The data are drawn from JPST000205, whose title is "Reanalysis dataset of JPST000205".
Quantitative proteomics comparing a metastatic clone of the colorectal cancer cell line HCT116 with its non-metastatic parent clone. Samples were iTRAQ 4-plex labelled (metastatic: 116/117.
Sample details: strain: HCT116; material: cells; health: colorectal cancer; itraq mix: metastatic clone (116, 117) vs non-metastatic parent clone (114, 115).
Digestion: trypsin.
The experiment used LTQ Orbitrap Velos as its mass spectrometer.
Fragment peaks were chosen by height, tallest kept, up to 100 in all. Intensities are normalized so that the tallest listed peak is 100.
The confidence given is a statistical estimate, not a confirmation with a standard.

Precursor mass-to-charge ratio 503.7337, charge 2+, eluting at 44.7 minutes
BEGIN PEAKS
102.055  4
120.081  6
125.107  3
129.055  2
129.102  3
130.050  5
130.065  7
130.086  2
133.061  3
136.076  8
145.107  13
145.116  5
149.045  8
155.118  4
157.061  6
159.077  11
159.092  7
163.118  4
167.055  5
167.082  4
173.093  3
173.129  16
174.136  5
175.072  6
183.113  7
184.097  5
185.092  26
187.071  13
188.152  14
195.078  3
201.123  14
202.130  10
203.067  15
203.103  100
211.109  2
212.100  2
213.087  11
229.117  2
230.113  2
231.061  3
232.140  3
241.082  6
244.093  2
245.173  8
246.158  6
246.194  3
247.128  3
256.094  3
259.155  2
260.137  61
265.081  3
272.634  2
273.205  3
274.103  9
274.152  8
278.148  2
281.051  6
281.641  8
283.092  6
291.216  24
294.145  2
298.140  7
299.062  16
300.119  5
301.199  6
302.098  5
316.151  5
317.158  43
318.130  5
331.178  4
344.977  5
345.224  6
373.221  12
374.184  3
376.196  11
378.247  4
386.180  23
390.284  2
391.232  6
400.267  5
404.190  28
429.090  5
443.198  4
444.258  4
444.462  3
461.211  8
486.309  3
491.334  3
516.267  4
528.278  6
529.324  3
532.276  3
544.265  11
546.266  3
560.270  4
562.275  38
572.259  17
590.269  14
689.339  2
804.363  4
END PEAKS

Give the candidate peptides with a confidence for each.
1. [iTRAQ4plex]-GDSWVDPS [almost certain, 98%]

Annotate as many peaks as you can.
y2 at 203.103; b2 at 317.158; a4 at 562.275; b3 at 404.190; y2-H2O at 185.092; b3-H2O at 386.180; b4-H2O at 572.259; b4 at 590.269; a3 at 376.196; b1 at 202.130; immonium W at 159.092; y3-H2O at 300.119; a1 at 174.136; y3 at 318.130; b6 at 804.363; b5 at 689.339

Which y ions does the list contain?
y2 and y3.